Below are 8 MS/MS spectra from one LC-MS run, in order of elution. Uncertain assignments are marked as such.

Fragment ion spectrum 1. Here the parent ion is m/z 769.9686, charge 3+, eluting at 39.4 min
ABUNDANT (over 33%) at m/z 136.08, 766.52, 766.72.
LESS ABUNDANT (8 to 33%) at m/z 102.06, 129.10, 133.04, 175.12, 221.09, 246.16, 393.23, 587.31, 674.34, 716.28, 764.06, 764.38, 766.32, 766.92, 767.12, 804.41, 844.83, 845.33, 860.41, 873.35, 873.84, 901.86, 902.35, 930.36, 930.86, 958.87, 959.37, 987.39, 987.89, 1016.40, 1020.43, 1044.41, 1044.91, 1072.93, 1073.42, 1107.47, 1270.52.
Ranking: no reliable match

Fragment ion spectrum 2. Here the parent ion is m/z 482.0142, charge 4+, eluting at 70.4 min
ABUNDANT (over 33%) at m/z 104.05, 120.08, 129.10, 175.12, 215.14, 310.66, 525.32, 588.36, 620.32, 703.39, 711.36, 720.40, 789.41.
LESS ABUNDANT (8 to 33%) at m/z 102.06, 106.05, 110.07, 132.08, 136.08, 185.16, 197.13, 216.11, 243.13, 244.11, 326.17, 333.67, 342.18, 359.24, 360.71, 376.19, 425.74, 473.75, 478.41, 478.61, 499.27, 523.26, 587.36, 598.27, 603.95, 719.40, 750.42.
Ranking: no peptide assigned

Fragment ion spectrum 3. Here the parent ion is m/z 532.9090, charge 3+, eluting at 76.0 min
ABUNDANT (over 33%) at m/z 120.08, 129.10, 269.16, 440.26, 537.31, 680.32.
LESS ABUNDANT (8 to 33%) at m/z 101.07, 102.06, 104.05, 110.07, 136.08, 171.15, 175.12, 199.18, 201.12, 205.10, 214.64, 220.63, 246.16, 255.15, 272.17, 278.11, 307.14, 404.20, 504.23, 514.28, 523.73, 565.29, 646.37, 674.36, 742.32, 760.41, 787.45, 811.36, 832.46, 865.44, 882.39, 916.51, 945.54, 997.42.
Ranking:
1. IGENK(+42.01)DAM(+15.99)DGWFR | 40%
2. (+42.01)-IGENKDAM(+15.99)DGWFR | 20%
3. anything else | 40%
Positional isomers that this scan does not fully resolve.
Interpreted peaks for the leading candidate: {"120.08": "imm. F", "680.32": "y5", "175.12": "y1", "565.29": "y4", "742.32": "y12^2", "102.06": "imm. E", "104.05": "imm. M"}

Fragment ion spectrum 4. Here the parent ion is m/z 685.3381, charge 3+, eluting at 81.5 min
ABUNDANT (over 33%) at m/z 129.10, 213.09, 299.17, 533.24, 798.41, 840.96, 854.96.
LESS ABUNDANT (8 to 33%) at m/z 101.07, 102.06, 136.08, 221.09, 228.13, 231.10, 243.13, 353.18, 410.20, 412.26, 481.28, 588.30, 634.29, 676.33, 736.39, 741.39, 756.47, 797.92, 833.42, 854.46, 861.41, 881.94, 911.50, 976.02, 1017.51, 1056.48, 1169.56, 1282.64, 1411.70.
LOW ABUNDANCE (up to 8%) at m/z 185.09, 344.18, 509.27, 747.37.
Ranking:
1. YGAPPNYDVVNKLFDEGR | 60%
2. anything else | 40%
Interpreted peaks: {"102.06": "imm. E", "881.94": "y15^2", "588.30": "y15^3", "833.42": "y14^2", "136.08": "imm. Y", "221.09": "b2"}

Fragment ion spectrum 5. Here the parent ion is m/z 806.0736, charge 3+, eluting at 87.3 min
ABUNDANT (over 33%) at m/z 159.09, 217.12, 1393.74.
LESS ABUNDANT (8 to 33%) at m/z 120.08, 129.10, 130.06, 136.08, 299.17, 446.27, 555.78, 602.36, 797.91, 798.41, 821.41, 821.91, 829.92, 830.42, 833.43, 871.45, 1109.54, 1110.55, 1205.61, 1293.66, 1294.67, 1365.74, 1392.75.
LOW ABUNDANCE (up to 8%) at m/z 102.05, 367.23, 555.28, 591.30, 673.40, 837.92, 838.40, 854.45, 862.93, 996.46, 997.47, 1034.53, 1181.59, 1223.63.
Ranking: none found

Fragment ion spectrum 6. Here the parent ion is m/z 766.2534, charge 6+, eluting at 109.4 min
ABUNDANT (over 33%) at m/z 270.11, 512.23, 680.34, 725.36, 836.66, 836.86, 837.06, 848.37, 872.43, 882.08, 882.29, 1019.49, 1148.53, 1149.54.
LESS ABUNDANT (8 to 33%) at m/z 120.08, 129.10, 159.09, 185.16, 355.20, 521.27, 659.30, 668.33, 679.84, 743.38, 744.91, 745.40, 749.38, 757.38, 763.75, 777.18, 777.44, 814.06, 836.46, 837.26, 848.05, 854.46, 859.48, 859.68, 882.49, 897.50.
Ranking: not identified
Some peaks fit a peptide that may have been co-isolated: DGPLEFFGFSTSAR (2+, m/z 765.86): b3 270.11, b5 512.23, y5 521.27, b6 659.30, y6 668.33, y7 725.36, y8 872.43, y9 1019.49, y10 1148.53

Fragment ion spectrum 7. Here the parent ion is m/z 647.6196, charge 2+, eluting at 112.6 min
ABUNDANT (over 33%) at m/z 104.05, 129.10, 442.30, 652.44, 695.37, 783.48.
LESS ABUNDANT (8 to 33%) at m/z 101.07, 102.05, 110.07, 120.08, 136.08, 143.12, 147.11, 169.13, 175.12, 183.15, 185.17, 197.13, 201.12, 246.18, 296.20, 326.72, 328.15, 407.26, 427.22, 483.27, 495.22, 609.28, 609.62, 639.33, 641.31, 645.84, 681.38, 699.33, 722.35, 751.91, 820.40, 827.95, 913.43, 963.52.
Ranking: no reliable match
Some peaks fit a peptide that may have been co-isolated: DLHEGGIKLPTEVISTIMPLPVVK (4+, m/z 647.37): y1 147.11, y2 246.18, y4 442.30, b4 495.22, y6 652.44, b7 722.35, y7 783.48

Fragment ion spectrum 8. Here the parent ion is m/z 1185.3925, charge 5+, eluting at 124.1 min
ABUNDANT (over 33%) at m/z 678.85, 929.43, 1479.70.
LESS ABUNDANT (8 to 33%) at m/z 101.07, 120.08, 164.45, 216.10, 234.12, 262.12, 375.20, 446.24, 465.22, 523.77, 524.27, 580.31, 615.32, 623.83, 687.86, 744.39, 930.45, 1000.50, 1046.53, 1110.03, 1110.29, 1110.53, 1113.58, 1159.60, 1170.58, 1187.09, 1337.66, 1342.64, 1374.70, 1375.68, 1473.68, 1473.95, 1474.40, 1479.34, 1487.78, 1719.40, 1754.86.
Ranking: no reliable match

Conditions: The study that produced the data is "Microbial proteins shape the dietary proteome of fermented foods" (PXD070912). Metaproteomic survey of 17 fermented foods, each analysed in triplicate, to measure how much microbial protein contributes to the food proteome. This subset holds three tempeh runs. Conditions of this sample: material: tempeh; extract: SDS lysate, S-Trap tryptic peptides. The protease here was trypsin. Instrument: Orbitrap Exploris 480 (fragmentation by HCD).